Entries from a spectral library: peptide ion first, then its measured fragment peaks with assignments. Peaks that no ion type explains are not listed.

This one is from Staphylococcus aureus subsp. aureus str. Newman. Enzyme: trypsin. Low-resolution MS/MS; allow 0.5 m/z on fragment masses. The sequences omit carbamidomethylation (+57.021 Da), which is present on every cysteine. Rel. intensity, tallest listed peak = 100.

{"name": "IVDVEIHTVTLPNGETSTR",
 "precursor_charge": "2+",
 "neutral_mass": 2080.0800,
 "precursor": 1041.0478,
 "peakList": [[556.42,7,"b(5)"],[669.42,10,"b(6)"],[754.68,6,"y(14)-H2O++"],[806.48,18,"b(7)"],[861.45,100,"y(8)"],[862.46,22,"y(8) M+1"],[868.59,20,"y(16)-H2O++"],[877.50,10,"y(16)++"],[907.58,17,"b(8)"],[908.61,9,"b(8) M+1"],[935.28,10,"y(17)++"],[974.63,26,"y(9)"],[988.62,18,"b(9)-H2O"],[989.61,14,"b(9)-H2O M+1"],[1006.62,25,"b(9)"],[1007.66,11,"b(9) M+1"],[1075.59,63,"y(10)"],[1076.65,24,"y(10) M+1"],[1089.73,13,"b(10)-H2O"],[1174.63,38,"y(11)"],[1175.75,21,"y(11) M+1"],[1220.80,12,"b(11)"],[1221.85,7,"b(11) M+1"],[1275.76,37,"y(12)"],[1276.82,25,"y(12) M+1"],[1412.80,37,"y(13)"],[1525.88,10,"y(14)"]]}
Chance of being right: 99%

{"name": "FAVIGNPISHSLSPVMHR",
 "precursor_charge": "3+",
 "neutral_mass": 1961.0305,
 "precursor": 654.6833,
 "peakList": [[219.06,8,"b(2)"],[318.14,11,"b(3)"],[320.13,4,"y(5)++"],[363.81,5,"y(6)++"],[443.20,5,"y(3)"],[553.43,4,"b(11)-H2O++"],[582.12,26,"y(16)+++"],[639.30,18,"y(5)"],[640.42,7,"y(5) M+1"],[681.07,17,"y(12)++"],[726.47,11,"y(6)"],[738.09,17,"y(13)++"],[757.52,5,"y(14)-H2O++"],[766.60,100,"y(14)++"],[814.28,8,"y(15)-H2O++ or y(15)-NH3++"],[823.12,88,"y(15)++"],[872.68,68,"y(16)++"],[908.10,7,"y(17)++"],[926.54,5,"y(8)"]]}
Chance of being right: 99%

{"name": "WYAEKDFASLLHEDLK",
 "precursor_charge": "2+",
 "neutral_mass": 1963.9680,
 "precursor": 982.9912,
 "peakList": [[641.44,34,"y(5)"],[708.76,17,"y(12)++"],[764.03,13,"y(13)-H2O++"],[775.47,16,"b(6)-H2O"],[793.46,26,"b(6)"],[799.72,17,"y(14)-H2O++"],[808.66,67,"y(14)++"],[853.69,100,"b(14)++"],[867.55,18,"y(7)"],[940.71,48,"b(7)"],[954.73,49,"y(8)"],[955.68,17,"y(8) M+1"],[1011.70,15,"b(8)"],[1025.73,30,"y(9)"],[1172.76,55,"y(10)"],[1173.81,26,"y(10) M+1"],[1211.83,14,"b(10)"],[1269.77,19,"y(11)-H2O"],[1287.90,69,"y(11)"],[1288.83,46,"y(11) M+1"],[1324.81,23,"b(11)"],[1415.94,25,"y(12)"],[1416.96,22,"y(12) M+1"],[1545.13,14,"y(13)"],[1616.06,15,"y(14)"]]}
Chance of being right: 99%

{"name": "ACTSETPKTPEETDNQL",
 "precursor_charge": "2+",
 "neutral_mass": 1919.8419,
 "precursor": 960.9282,
 "peakList": [[590.43,5,"y(5)"],[632.24,12,"b(6)-H2O"],[650.26,12,"b(6)"],[719.50,5,"y(6)"],[845.79,10,"y(15)++"],[895.70,100,"b(16)++"],[945.51,26,"y(8)"],[946.49,18,"y(8) M+1"],[976.55,28,"b(9)"],[1046.58,7,"y(9)"],[1202.67,10,"b(11)"],[1253.66,6,"y(11)-H2O"],[1254.73,11,"y(11)-NH3"],[1255.73,5,"y(11)-NH3 M+1"],[1271.72,55,"y(11)"],[1272.75,27,"y(11) M+1"],[1331.64,16,"b(12)"],[1332.74,7,"b(12) M+1"],[1372.73,13,"y(12)"],[1373.76,9,"y(12) M+1"],[1432.83,6,"b(13)"],[1547.72,6,"b(14)"],[1661.77,6,"b(15)"]]}
Chance of being right: 99%

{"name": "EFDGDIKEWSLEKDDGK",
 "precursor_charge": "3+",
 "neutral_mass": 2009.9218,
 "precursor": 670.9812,
 "peakList": [[204.17,5,"y(2)"],[277.15,4,"b(2)"],[319.29,7,"y(3)"],[539.50,12,"y(9)++"],[540.94,20,"y(14)+++"],[546.13,9,"b(5)-H2O"],[691.42,8,"y(6)"],[724.66,19,"y(12)++"],[810.76,12,"y(14)++"],[838.24,24,"b(14)-H2O++ or b(14)-NH3++"],[868.23,29,"y(15)++"],[895.74,100,"b(15)-H2O++"],[904.78,32,"b(15)++"],[916.44,7,"b(8)-H2O"]]}
Chance of being right: 99%